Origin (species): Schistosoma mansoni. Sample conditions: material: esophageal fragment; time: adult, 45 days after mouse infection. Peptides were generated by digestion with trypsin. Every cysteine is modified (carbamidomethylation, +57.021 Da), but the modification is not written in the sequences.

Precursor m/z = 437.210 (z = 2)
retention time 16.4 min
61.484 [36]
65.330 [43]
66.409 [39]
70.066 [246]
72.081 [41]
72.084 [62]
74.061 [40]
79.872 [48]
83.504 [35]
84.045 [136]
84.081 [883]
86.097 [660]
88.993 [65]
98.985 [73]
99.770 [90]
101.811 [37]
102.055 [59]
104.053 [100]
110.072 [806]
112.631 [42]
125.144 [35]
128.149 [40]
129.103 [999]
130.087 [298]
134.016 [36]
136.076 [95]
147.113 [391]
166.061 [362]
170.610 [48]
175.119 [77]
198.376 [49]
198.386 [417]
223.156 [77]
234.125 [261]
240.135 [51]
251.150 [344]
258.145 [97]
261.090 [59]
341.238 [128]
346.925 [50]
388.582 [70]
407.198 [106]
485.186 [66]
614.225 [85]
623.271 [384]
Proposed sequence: IHTDMEK
Confidence: 0.70
Could also be: none
Measured neutral mass: 872.405 Da
Assigned peaks:
mz,ion
74.061,imm. T
84.045,imm. E-H2O
84.081,imm. K-NH3
86.097,imm. L/I
102.055,imm. E
104.053,imm. M
110.072,imm. H
129.103,y1-H2O
130.087,y1-NH3
147.113,y1
223.156,a2
251.150,b2
258.145,y2-H2O
407.198,y3
623.271,y5